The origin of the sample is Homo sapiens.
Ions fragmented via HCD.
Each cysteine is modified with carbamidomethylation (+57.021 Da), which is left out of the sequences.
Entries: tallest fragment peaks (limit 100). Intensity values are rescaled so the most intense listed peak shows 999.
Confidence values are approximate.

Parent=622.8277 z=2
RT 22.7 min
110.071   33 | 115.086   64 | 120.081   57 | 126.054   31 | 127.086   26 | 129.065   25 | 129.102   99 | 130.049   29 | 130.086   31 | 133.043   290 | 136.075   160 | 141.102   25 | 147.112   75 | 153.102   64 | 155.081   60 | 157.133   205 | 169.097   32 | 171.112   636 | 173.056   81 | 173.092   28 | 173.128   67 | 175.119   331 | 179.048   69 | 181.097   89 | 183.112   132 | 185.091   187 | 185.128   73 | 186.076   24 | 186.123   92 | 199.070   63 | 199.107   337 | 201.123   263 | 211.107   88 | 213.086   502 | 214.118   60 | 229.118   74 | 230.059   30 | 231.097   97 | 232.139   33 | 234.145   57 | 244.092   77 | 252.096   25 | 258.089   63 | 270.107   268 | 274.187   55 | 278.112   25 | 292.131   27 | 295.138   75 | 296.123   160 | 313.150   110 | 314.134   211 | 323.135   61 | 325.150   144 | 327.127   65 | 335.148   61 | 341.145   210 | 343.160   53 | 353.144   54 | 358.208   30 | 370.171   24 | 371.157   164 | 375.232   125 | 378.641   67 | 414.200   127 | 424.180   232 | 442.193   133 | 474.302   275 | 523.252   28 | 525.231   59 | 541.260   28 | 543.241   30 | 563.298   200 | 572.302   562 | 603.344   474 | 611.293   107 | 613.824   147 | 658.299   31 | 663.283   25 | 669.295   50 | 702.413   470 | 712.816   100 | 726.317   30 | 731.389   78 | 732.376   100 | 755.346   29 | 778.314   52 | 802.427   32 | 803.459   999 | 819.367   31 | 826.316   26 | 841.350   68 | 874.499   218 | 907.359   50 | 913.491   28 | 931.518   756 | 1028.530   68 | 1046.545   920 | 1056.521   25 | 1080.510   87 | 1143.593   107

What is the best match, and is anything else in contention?
TPDGATVEVTVR
Confidence: 0.99

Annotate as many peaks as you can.
ion	m/z
int. GA	129.07
int. AT-H2O	155.08
a2	171.11
int. DG	173.06
int. AT	173.09
int. TV-CO	173.13
y1	175.12
b2-H2O	181.10
int. TV-H2O	183.11
int. PD-CO	185.09
b2	199.11
int. TV	201.12
int. VE-H2O	211.11
int. PD	213.09
int. VE	229.12
int. DGA	244.09
int. PDG	270.11
y2	274.19
b3-H2O	296.12
b3	314.13
int. PDGA	341.15
a4	343.16
b4-H2O	353.14
y3-NH3	358.21
b4	371.16
y3	375.23
a5	414.20
b5-H2O	424.18
b5	442.19
y4	474.30
b6-H2O	525.23
int. PDGATV	541.26
b6	543.24
y11-H2O^2	563.30
y11^2	572.30
y5	603.34
parent-H2O^2	613.82
y6	702.41
y7	803.46
y8	874.50
y9	931.52
y10-H2O	1028.53
y10	1046.55
y11	1143.59

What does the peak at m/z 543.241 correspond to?
What appears at m/z 543.241 is b6, namely the first 6 residues (TPDGAT), charge 1+.

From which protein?
Protocadherin-16 (DCHS1, Q96JQ0), residues 121 to 132.

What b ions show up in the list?
b2, b3, b4, b5 and b6.